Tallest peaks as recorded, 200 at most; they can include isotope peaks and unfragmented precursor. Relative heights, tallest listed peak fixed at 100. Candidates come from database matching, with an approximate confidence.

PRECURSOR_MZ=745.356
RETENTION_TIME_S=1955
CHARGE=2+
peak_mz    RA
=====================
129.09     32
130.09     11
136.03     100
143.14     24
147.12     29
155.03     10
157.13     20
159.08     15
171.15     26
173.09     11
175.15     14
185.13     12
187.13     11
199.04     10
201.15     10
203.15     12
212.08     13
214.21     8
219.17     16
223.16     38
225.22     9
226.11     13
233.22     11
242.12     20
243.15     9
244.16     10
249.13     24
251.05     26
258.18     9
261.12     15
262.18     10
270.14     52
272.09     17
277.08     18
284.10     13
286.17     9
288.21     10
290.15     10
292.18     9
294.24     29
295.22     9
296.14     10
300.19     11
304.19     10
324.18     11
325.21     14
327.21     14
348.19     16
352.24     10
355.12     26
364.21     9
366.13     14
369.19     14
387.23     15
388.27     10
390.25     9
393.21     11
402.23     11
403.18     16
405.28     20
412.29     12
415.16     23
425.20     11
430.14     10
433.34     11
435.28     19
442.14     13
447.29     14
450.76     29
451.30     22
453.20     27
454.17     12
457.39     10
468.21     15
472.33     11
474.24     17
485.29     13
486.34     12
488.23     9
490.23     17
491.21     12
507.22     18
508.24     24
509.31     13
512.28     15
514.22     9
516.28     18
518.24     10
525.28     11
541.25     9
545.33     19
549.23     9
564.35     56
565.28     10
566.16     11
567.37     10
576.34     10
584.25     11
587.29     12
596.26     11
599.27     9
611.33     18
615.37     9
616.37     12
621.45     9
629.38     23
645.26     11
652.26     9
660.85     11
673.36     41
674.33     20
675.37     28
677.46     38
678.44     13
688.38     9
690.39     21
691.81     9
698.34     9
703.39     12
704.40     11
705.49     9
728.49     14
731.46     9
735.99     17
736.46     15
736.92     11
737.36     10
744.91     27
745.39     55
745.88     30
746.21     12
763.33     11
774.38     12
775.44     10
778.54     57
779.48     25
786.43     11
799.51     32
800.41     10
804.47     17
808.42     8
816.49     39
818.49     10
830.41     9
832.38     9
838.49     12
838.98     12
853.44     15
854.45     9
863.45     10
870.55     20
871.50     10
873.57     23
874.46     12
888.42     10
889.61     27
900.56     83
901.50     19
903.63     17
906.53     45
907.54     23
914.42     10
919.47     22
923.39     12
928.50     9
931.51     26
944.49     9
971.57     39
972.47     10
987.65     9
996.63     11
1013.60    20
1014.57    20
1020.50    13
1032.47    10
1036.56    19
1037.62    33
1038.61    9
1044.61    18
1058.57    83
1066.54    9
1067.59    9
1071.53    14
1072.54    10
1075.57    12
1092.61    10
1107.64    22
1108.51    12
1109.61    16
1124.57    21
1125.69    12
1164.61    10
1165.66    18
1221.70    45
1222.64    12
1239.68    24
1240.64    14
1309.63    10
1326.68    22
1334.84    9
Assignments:
y1: 147.12
y2: 294.24
y3: 393.21
y5: 564.35
y6: 677.46
y7: 778.54
y8: 906.53
y9: 1037.62
y10: 1124.57
y11: 1239.68
y12: 1326.68
b2: 251.05
b3: 366.13
b4: 453.20
b5: 584.25
y1-H2O: 129.09
b3-H2O: 348.19
a2: 223.16
a4: 425.20
prec-H2O²⁺: 736.46
y5 isotope: 565.28
y6 isotope: 678.44
y7 isotope: 779.48
y8 isotope: 907.54
y9 isotope: 1038.61
y10 isotope: 1125.69
y11 isotope: 1240.64
Possible sequences: {"YSDSMQTLGNVFK": "99%"}
Molecular formula: C65H100N16O22S
Bonds covered: 11 of 12
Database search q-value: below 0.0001
Protein: Ion transport protein (Nmar_1005, A9A3G9)
Protein positions: 139-151
Species: Nitrosopumilus maritimus

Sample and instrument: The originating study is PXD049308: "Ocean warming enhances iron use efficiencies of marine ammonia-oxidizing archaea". Sample: Nitrosopumilus maritimus SCM1. Recorded for this sample: strain: SCM1; material: whole cells; medium: trace metal clean medium with 1 mM ammonia. Protease used: trypsin. Data acquired on Orbitrap Fusion. Low-resolution MS/MS; allow 0.5 m/z on fragment masses.